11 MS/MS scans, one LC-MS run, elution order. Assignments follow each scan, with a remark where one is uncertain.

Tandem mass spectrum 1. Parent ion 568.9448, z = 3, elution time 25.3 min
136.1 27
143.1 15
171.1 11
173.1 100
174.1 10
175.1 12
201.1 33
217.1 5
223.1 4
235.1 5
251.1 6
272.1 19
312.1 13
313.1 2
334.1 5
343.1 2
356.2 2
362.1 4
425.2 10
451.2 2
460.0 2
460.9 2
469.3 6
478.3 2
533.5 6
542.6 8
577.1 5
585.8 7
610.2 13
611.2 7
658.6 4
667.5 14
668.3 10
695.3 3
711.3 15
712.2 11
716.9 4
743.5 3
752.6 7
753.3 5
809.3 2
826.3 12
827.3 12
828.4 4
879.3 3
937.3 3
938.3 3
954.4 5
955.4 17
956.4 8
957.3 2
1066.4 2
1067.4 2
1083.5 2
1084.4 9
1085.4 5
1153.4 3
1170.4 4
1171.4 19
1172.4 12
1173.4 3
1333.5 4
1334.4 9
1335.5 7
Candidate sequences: {"TVAVYSEQ(deam)DTGQIHR": "80%", "TVAVYSEQDTGQ(deam)IHR": "15%"}
These differ only in where the modification sits.
Assigned peaks (best match): immonium Y = 136.1 | a2 = 173.1 | y1 = 175.1 | b2 = 201.1 | b3 = 272.1 | y2 = 312.1 | y3 = 425.2 | y8-H2O 2+ = 469.3 | y8 2+ = 478.3 | y9 2+ = 542.6 | y5 = 610.2 | y11 2+ = 667.5 | y6 = 711.3 | y13 2+ = 752.6 | y7 = 826.3 | b8 = 879.3 | y8-H2O = 937.3 | y8 = 955.4 | y8 M+1 = 956.4 | y9-H2O = 1066.4 | y9-H2O M+1 = 1067.4 | y9 = 1084.4 | y9 M+1 = 1085.4 | y10-H2O = 1153.4 | y10 = 1171.4 | y10 M+1 = 1172.4 | y11 = 1334.4 | y11 M+1 = 1335.5

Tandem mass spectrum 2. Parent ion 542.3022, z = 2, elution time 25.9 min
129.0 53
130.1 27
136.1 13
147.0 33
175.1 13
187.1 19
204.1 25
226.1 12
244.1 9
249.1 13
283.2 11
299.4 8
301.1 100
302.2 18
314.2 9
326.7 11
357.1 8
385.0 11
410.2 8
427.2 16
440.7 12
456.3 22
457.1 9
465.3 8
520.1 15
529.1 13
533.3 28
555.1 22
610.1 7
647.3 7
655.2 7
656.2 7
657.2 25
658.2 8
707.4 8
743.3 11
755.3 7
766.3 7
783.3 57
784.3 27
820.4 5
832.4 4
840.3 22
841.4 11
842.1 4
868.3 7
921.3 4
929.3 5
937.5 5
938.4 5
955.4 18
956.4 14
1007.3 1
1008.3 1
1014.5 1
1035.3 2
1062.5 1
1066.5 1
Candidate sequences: {"KGQIGAPMPGK": "99%"}
Order taken from the database: G2-Q3, G5-A6
Assigned peaks: y1-H2O = 129.0 | y1 = 147.0 | y2 = 204.1 | y3-H2O = 283.2 | y3 = 301.1 | b3 = 314.2 | b7 2+ = 326.7 | b4-NH3 = 410.2 | b4 = 427.2 | y5 = 529.1 | precursor-H2O 2+ = 533.3 | b6 = 555.1 | y7 = 657.2 | y7 M+1 = 658.2 | a8 = 755.3 | b8-NH3 = 766.3 | b8 = 783.3 | b8 M+1 = 784.3 | b10 = 937.5 | y10-NH3 = 938.4 | y10 = 955.4 | y10 M+1 = 956.4

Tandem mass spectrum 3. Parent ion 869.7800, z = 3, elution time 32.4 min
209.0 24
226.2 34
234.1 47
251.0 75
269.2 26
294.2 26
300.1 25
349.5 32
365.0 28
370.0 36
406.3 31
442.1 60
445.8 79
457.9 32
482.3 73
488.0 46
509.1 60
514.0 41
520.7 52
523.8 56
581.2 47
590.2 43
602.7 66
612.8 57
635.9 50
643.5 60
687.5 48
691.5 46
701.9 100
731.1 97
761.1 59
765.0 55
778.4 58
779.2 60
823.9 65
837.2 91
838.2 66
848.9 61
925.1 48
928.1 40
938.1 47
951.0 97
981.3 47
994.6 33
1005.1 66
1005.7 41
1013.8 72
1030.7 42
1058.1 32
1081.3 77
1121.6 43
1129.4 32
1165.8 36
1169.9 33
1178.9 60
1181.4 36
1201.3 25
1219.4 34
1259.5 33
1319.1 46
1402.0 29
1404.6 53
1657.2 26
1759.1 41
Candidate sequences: {"LHSVHQHYQSAGGPGVNGTVPLTHI selected as M+1": "65%"}
Assigned peaks: y2 = 269.2 | y3 = 370.0 | y12 2+ = 602.7 | b13 2+ or b6 = 701.9 | b15 2+ = 779.2 | y8 = 837.2 | y9 = 951.0 | b20 2+ = 1013.8 | y23 2+ = 1178.9

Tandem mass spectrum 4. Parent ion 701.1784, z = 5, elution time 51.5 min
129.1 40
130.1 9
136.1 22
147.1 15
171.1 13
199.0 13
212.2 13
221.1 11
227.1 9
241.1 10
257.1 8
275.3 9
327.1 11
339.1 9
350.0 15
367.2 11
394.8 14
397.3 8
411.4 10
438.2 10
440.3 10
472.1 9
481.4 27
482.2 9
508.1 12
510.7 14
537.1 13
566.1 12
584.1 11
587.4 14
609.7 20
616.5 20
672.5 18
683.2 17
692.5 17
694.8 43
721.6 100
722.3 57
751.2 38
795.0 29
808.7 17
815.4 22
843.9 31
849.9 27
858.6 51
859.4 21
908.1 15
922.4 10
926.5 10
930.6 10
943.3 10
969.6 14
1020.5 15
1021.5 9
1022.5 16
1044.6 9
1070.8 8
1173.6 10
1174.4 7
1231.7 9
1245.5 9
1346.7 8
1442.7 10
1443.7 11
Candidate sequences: {"KKPTPIQLNPNPEGTAVN(deam)GTPTAETNLEALQKK selected as M+1": "75%", "KKPTPIQLNPNPEGTAVNGTPTAETN(deam)LEALQKK selected as M+1": "15%"}
Assigned peaks (best match): y1-H2O or b2 2+ = 129.1 | y1 = 147.1 | b2 = 257.1 | y2 = 275.3 | b7 2+ = 397.3 | b9 2+ = 510.7 | y5 = 587.4 | b11 2+ = 616.5 | y13 2+ = 722.3 | b15 2+ = 808.7 | b16 2+ = 843.9 | y16 2+ = 858.6 | y17 2+ = 908.1 | y8-NH3 = 926.5 | y8 or y18 2+ = 943.3 | b9 = 1020.5 | b9 M+1 = 1021.5 | y20 2+ = 1022.5 | y9 = 1044.6 | y10 = 1173.6 | y10 M+1 = 1174.4 | b11 = 1231.7 | y26-NH3 2+ = 1346.7 | y13 = 1442.7 | y13 M+1 = 1443.7

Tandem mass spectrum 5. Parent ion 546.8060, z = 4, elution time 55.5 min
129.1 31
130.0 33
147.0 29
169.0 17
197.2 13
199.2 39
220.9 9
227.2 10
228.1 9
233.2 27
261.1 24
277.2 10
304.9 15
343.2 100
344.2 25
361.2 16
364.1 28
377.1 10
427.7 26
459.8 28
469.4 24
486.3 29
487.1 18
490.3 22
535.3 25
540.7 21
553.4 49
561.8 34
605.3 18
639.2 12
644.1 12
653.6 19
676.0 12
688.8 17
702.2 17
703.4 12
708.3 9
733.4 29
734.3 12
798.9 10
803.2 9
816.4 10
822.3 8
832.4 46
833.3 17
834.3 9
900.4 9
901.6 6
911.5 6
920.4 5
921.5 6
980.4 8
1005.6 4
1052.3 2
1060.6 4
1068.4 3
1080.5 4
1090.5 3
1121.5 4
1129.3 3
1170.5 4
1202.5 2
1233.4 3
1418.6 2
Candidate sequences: {"LLHYLGHVM(ox)VNGPT(-h2o)TPIPVK": "15%", "LLHYLGHVM(ox)VNGPTT(-h2o)PIPVK": "15%"}
These differ only in where the modification sits.
Assigned peaks (best match): y1-H2O = 129.1 | y1-NH3 = 130.0 | y1 = 147.0 | a2 = 199.2 | b2 = 227.2 | y5 2+ = 277.2 | y3 = 343.2 | b3 = 364.1 | y5-H2O = 535.3 | b9 2+ = 540.7 | y5 = 553.4 | y18 3+ = 653.6 | y13 2+ or b12 2+ = 676.0 | y17 2+ = 911.5 | b17 2+ = 921.5 | y10 = 1005.6 | b9 = 1080.5

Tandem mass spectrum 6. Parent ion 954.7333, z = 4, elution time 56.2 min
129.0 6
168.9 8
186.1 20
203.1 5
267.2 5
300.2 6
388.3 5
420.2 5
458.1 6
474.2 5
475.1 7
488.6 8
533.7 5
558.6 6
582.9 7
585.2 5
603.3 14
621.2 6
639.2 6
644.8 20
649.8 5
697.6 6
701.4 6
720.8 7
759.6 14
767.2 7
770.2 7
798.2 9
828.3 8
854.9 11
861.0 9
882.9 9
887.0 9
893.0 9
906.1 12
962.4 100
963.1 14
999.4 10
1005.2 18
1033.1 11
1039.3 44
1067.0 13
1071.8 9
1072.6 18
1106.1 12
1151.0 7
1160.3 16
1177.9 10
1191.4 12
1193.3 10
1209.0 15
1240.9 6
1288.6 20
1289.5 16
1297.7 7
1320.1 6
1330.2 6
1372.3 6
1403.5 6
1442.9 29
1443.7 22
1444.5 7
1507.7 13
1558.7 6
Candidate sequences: {"ANVSETVTEPELQVQESHEIAETEVPEVRPSKPR selected as M+1": "85%"}
Order taken from the database: A1-N2, S4-V7, P10-E11, L12-E19, A21-E24, V25-R34
Assigned peaks: b2-NH3 = 168.9 | b2 = 186.1 | b3-H2O = 267.2 | y10 2+ = 582.9 | b6-NH3 = 585.2 | b7 = 701.4 | y14 2+ = 798.2 | y15 2+ = 854.9 | y23 3+ = 887.0 | y25 3+ = 962.4 | y26 3+ = 1005.2 | y27 3+ = 1039.3 | y31 3+ = 1177.9 | y25 2+ = 1442.9 | y26 2+ = 1507.7

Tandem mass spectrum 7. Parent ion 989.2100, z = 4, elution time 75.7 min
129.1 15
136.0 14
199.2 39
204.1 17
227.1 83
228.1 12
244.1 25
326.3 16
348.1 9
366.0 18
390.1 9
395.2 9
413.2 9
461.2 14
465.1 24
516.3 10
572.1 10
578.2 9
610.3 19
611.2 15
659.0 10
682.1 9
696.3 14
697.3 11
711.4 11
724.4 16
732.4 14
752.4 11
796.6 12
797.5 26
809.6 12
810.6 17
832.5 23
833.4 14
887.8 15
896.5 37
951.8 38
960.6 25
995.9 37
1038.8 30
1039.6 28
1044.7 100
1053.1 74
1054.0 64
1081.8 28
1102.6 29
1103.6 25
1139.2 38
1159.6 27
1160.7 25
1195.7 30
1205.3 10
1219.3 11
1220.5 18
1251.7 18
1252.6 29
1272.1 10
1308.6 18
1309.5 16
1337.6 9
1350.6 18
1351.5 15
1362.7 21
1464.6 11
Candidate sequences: {"LLISMCQGNRDESQNVNMQ(deam)QAEQDAQRLYQAGEGK": "25%", "LLISMCQGN(deam)RDESQNVNMQQAEQDAQRLYQAGEGK": "10%", "LLISMCQGNRDESQN(deam)VNMQQAEQDAQRLYQAGEGK": "10%", "LLISMCQGNRDESQNVN(deam)MQQAEQDAQRLYQAGEGK": "10%"}
These differ only in where the modification sits.
Assigned peaks (best match): y1-H2O = 129.1 | immonium Y = 136.0 | a2 = 199.2 | y2 = 204.1 | b2 = 227.1 | y4 = 390.1 | y5 = 461.2 | b13 2+ = 724.4 | y13 2+ = 732.4 | y7 = 752.4 | y15 2+ = 832.5 | y16 2+ = 896.5 | b17 2+ = 951.8 | b9 = 960.6 | y11 = 1220.5

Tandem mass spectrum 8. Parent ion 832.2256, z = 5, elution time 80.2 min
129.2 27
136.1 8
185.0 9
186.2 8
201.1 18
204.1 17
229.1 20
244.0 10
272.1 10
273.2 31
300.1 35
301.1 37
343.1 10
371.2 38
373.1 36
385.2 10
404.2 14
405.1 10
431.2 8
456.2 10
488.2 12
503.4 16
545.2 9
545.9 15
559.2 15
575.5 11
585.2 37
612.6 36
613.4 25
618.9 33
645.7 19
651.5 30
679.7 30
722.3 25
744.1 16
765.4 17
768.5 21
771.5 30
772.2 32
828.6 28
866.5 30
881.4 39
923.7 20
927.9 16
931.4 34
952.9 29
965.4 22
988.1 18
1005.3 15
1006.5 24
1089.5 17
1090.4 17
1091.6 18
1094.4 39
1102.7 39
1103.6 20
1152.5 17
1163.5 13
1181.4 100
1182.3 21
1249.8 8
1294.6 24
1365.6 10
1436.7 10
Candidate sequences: {"HYFIEVN(deam)SRLQVEHTVTEEITDVDLVHAQIHVAEGK": "30%", "HYFIEVNSRLQ(deam)VEHTVTEEITDVDLVHAQIHVAEGK": "20%", "HYFIEVNSRLQVEHTVTEEITDVDLVHAQ(deam)IHVAEGK": "5%", "HYFIEVNSR(cit)LQVEHTVTEEITDVDLVHAQIHVAEGK": "5%"}
These differ only in where the modification sits.
Assigned peaks (best match): immonium Y = 136.1 | y2 = 204.1 | a2 = 273.2 | b2 = 301.1 | y4 = 404.2 | y5 = 503.4 | y10 2+ = 545.2 | y12 2+ = 651.5 | y21 3+ = 768.5 | b19 3+ = 772.2 | precursor-H2O 5+ = 828.6 | y16 2+ = 866.5 | y8 = 881.4 | b15 2+ = 927.9 | y10 = 1089.5 | y20 2+ = 1102.7 | y21 2+ = 1152.5

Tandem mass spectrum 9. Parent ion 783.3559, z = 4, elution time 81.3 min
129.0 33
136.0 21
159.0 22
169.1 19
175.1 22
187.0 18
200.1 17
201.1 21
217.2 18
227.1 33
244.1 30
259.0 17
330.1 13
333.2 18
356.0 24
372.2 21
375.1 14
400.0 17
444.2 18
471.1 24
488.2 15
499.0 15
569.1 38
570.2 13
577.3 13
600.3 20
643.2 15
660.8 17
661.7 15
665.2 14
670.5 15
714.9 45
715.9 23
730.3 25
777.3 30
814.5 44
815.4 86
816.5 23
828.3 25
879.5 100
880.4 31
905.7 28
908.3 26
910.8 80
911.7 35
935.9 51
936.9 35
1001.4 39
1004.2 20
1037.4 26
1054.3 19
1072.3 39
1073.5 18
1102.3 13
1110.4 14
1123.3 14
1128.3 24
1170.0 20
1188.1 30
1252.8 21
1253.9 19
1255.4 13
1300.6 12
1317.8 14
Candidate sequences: {"AAEGAPEEDEEMIESIENLEDMKGHTVR selected as M+1": "90%"}
Order taken from the database: A1-A5, P6-E7, D9-E11, S15-I16, E17-L19, E20-D21, M22-K23, G24-H25, T26-V27
Assigned peaks: y1 = 175.1 | a3 = 244.1 | y3 = 375.1 | b5 = 400.0 | y5 = 569.1 | y5 M+1 = 570.2 | y12 2+ = 714.9 | y14 2+ = 814.5 | y7 = 828.3 | y15 2+ = 879.5 | y23 3+ = 910.8 | y16 2+ = 935.9 | y17 2+ = 1001.4 | y9-H2O = 1054.3 | y9 = 1072.3 | y9 M+1 = 1073.5 | b11 = 1128.3 | y20 2+ = 1188.1 | y21 2+ = 1252.8 | b24-H2O 2+ = 1300.6

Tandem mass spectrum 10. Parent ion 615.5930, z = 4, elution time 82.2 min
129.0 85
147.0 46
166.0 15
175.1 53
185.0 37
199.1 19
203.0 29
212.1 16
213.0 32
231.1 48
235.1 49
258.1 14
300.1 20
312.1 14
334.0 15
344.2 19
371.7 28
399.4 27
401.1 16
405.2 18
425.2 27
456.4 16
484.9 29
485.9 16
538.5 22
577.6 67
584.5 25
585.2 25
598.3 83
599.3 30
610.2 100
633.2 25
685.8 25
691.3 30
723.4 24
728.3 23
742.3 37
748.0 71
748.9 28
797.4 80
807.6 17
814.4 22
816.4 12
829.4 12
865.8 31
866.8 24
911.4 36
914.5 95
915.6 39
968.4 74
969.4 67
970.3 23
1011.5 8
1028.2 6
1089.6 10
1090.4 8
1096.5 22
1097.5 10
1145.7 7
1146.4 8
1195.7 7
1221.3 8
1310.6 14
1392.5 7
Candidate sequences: {"SSTEILPHVLADVKGPFEIHIR selected as M+1": "99%"}
Order taken from the database: S1-E4, F17-E18, H20-R22
Assigned peaks: a2 = 147.0 | y1 or b2 = 175.1 | y3 2+ = 213.0 | b3-H2O = 258.1 | b4 = 405.2 | y3 = 425.2 | y7 2+ = 456.4 | y8 2+ = 484.9 | y4 = 538.5 | b17 3+ or y10 2+ = 598.3 | y16 3+ = 610.2 | y12 2+ = 691.3 | b7 = 728.3 | y13 2+ = 748.0 | y14 2+ = 797.4 | y6 = 814.4 | y15 2+ = 865.8 | y7 = 911.4 | y16 2+ = 914.5 | y8 = 968.4 | y9 = 1096.5 | y9 M+1 = 1097.5 | y10 = 1195.7 | y11 = 1310.6

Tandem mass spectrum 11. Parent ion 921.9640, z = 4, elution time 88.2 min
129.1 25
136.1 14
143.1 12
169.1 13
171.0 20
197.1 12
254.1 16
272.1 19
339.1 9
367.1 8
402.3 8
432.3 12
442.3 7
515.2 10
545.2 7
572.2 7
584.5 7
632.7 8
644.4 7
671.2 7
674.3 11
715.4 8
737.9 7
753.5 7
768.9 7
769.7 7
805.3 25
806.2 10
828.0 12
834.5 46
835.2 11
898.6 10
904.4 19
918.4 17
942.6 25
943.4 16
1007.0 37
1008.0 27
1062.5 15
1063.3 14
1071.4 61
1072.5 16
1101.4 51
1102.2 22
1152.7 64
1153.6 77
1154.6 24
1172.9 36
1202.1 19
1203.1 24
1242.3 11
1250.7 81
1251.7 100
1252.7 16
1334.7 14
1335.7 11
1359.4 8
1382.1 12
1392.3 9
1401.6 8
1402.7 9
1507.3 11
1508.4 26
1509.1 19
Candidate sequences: {"VATIGTKPDSNTPVYQESYE(me)RM(ox)EALVTELKER": "35%", "VATIGTKPDSNTPVYQESYER(me)M(ox)EALVTELKER": "35%", "VATIGTKPDSNTPVYQESYERM(ox)EALVTE(me)LKER": "10%"}
These differ only in where the modification sits.
Assigned peaks (best match): immonium Y = 136.1 | a2 = 143.1 | b2 = 171.0 | b3-H2O = 254.1 | b3 = 272.1 | y3 = 432.3 | b5 = 442.3 | y4 = 545.2 | b7 = 671.2 | y5 = 674.3 | y18 3+ = 768.9 | y20 3+ = 834.5 | y15 2+ or a10 = 942.6 | y16 2+ = 1007.0 | y17 2+ = 1071.4 | y18 2+ = 1152.7 | y19 2+ = 1202.1 | y20 2+ = 1250.7 | y11 = 1334.7 | y11 M+1 = 1335.7 | y23 2+ = 1401.6

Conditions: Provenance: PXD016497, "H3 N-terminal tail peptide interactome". Source organism: Xenopus laevis. Sample details: material: egg extract; extract: biotinylated H3.3 N-terminal tail peptide pull-down, streptavidin beads. Digestion of the proteins employed trypsin. Instrument: Orbitrap Fusion, HCD. Fragment masses are of low resolution, good to about 0.5 m/z.